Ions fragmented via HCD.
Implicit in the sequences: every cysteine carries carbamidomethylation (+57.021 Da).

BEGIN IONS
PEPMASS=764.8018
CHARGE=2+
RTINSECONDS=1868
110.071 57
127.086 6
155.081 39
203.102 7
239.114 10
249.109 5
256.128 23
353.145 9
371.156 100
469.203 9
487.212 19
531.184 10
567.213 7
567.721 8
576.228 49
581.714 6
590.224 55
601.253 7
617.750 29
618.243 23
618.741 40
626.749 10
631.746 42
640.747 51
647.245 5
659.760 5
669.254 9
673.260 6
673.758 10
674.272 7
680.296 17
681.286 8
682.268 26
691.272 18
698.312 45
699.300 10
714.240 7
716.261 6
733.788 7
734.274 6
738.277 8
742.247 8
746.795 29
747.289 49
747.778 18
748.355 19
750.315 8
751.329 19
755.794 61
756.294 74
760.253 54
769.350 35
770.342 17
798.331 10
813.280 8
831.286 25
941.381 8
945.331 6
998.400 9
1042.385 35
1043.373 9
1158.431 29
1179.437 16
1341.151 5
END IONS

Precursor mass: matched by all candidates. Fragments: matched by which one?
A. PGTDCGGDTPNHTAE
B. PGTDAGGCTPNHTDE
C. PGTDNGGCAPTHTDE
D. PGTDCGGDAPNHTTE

Option D. Number of matched b and y ions: 10 for A, 6 for B, 7 for C and 19 for D.

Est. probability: 99%
Peak identities: 110.07 is Imm-H | 127.09 is a2 | 155.08 is b2 | 203.10 is int TT | 239.11 is int HT | 249.11 is y2 | 256.13 is b3 | 353.15 is b4-H2O | 371.16 is b4 | 469.20 is y4-H2O | 487.21 is y4 | 531.18 is b5 | 581.71 is b12-NH3++ | 590.22 is b12++ | 601.25 is y5 | 631.75 is b13-H2O++ | 640.75 is b13++ | 680.30 is y6-H2O | 681.29 is y6-NH3 | 682.27 is b14-H2O++ | 691.27 is b14++ | 698.31 is y6 | 742.25 is b8-H2O | 751.33 is y7-H2O | 755.79 is parent-H2O++ | 756.29 is parent-NH3++ | 760.25 is b8 | 769.35 is y7 | 813.28 is b9-H2O | 831.29 is b9 | 941.38 is y9 | 998.40 is y10 | 1042.39 is b11 | 1158.43 is y11 | 1179.44 is b12